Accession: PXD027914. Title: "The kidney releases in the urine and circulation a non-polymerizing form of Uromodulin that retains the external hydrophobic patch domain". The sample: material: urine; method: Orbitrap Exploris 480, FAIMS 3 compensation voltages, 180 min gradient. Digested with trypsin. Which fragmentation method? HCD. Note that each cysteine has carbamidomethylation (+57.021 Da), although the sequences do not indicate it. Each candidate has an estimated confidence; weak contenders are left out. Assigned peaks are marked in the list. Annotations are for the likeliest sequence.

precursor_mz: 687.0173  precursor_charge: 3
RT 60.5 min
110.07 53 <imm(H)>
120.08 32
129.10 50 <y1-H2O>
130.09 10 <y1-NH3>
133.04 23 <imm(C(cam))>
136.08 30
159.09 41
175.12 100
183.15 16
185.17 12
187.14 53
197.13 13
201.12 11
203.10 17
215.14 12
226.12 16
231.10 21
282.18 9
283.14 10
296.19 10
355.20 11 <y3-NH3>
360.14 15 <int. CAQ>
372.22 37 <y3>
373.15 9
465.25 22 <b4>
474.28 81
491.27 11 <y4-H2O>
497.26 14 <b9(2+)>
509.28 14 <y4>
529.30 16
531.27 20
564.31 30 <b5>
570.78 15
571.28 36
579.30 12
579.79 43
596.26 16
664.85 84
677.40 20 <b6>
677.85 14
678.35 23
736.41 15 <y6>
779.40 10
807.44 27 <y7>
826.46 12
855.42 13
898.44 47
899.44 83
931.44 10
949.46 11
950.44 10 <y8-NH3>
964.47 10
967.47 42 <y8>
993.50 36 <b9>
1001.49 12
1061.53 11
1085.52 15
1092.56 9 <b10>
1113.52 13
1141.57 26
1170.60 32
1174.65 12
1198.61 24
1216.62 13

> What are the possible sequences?
VDLHVISNDVCAQVHPQK
Match confidence: high
Alternative assignments: none

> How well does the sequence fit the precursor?
Using the theoretical m/z of 687.0178, one obtains an error of -0.8 ppm.

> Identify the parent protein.
Prostate-specific antigen (KLK3, P07288), residues 174 to 191.

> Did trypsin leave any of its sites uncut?
It has none.

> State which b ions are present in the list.
b4, b5, b6, b9 and b10.